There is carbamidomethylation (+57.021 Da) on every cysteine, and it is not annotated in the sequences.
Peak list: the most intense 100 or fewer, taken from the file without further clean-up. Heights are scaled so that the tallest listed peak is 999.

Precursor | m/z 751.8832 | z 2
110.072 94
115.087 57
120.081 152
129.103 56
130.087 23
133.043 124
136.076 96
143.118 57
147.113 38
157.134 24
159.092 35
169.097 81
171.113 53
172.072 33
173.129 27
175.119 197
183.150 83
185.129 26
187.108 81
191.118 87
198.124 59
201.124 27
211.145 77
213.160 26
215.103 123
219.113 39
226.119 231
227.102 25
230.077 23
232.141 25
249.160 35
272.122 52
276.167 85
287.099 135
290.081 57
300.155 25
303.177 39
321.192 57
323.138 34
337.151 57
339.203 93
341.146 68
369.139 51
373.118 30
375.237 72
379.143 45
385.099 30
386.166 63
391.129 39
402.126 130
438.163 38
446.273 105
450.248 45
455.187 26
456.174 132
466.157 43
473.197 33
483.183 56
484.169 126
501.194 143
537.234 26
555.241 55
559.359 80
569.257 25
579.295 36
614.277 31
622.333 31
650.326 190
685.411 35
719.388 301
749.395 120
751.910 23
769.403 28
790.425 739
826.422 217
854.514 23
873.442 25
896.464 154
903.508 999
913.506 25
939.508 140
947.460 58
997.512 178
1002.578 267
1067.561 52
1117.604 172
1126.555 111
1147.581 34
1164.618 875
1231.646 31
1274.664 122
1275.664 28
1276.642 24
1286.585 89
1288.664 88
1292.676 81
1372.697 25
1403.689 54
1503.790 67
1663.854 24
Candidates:
  VDGNDVLACLAVTR | secure, 99%
PTMs: only the fixed ones | Molecular formula: C62H107N19O22S | Intensity explained: 47% | Bonds covered: 13 of 13 | From protein: 3-methyl-2-oxobutanoate dehydrogenase subunit alpha (bkdA2, A0ABY3Z2U2) | Location: 255-268 | Precursor neutral mass: 1501.752 Da | Residues whose order the peaks leave open: none
Peaks accounted for: C(cam) immonium = 133.04, int AV-CO = 143.12, int LA-CO = 157.13, int AV = 171.11, int GN = 172.07, int VT-CO = 173.13, y1 = 175.12, int LA = 185.13, a2 = 187.11, int VT = 201.12, int VL = 213.16, b2 = 215.10, int ND = 230.08, b3 = 272.12, y2 = 276.17, int DGN = 287.10, b4-NH3 = 369.14, y3 = 375.24, b4 = 386.17, int DGND = 402.13, y4 = 446.27, a5 = 473.20, b5-H2O = 483.18, b5-NH3 = 484.17, b5 = 501.19, y5 = 559.36, y6 = 719.39, y7 = 790.43, y8 = 903.51, y9 = 1002.58, y10 = 1117.60, y11 = 1231.65, y12 = 1288.66, y13 = 1403.69

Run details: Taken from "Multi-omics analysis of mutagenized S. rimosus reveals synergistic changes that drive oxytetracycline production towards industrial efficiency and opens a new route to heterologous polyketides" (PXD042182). The sample was taken from Streptomyces rimosus subsp. rimosus. Digest: trypsin. The spectra were recorded on Q Exactive HF. Charge deconvolution was applied to those fragments whose charge was readable.